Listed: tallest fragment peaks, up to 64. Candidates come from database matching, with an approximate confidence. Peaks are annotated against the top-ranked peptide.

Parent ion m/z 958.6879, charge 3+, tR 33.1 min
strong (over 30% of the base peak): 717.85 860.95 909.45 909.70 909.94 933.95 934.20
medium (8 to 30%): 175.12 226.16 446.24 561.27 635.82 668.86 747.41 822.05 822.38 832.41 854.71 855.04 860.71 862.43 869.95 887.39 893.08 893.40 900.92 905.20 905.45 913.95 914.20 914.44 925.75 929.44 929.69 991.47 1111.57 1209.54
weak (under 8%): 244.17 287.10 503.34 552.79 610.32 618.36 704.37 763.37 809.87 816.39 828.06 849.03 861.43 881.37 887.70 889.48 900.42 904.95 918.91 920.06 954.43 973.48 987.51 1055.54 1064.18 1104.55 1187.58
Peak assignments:
  175.12 y1+
  287.10 b3+
  503.34 y4+
  552.79 y9++
  618.36 y5+
  747.41 y6+
  862.43 y7+
  973.48 y8-H2O+
  991.47 y8+
  1104.55 y9+
  1187.58 y10-H3PO4+
Possible identities:
1. NDGVKES[Phospho]S[Phospho]ES[Phospho]TNTT[Phospho]IEDEDTKVR (prob. 15%)
2. NDGVKES[Phospho]S[Phospho]ES[Phospho]T[Phospho]NTTIEDEDTKVR (prob. 10%)
3. NDGVKES[Phospho]S[Phospho]EST[Phospho]NTT[Phospho]IEDEDTKVR (prob. 10%)
4. NDGVKES[Phospho]S[Phospho]ES[Phospho]TNT[Phospho]TIEDEDTKVR (prob. 10%)
5. none of these (prob. 55%)
The doubt is over which residue is modified.
Measured neutral mass: 2873.042 Da

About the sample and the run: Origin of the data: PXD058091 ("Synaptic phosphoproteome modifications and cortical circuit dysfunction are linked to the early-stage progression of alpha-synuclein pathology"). Taxon: Mus musculus. Recorded for this sample: strain: C57; material: sensorimotor cortex homogenate; treatment: alpha-synuclein preformed fibrils; time: 3 months post-injection; extract: phosphopeptide enrichment (PolyMAC). Enzymatic digestion was performed using trypsin. Tandem mass spectra were obtained on Orbitrap Fusion Lumos by means of HCD fragmentation.